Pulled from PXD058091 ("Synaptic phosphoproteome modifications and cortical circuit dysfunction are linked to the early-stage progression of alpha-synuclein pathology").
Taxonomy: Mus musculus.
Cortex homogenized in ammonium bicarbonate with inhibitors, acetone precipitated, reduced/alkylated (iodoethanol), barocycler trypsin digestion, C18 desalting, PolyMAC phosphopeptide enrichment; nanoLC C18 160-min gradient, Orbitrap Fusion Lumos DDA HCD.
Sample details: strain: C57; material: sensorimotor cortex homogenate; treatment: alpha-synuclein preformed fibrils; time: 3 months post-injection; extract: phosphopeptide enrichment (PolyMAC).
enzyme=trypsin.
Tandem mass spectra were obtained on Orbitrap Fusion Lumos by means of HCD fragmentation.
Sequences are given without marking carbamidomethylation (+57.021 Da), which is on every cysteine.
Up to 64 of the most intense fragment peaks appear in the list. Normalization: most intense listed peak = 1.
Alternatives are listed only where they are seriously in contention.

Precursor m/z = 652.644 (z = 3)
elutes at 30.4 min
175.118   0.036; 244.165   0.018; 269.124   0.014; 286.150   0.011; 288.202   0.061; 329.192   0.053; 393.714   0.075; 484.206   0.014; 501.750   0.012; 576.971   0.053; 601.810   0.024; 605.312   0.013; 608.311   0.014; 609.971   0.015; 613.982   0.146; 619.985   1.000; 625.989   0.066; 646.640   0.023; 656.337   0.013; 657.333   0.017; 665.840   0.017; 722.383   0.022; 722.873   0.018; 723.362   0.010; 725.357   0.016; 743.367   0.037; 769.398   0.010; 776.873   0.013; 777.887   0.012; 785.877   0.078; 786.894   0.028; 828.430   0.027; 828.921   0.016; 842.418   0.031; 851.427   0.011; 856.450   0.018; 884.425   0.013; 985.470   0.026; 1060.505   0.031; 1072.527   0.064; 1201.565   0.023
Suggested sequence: EREIQSITDES[Phospho]RGSIR
ID confidence: weak
Lower-ranked matches: EREIQSITDESRGS[Phospho]IR, weak
The peaks do not settle the modification site.
Taxon: Mus musculus
Peak labels for the first candidate: y1 = 175.12, b2-NH3 = 269.12, b2 = 286.15, y2 = 288.20, y6-H3PO4 2+ = 329.19, y7-H3PO4 2+ = 393.71, y9-H3PO4 2+ = 501.75, y11-H3PO4 2+ = 601.81, prec-H3PO4 3+ = 619.99, prec-H2O 3+ = 646.64, b5 = 656.34, y12-H3PO4 2+ = 665.84, y13-H3PO4 2+ = 722.38, b6-H2O = 725.36, b6 = 743.37, b14-H3PO4 2+ = 785.88, y14-H3PO4 2+ = 786.89, b15-H3PO4 2+ = 842.42, b7 = 856.45, b9 = 1072.53, b10 = 1201.57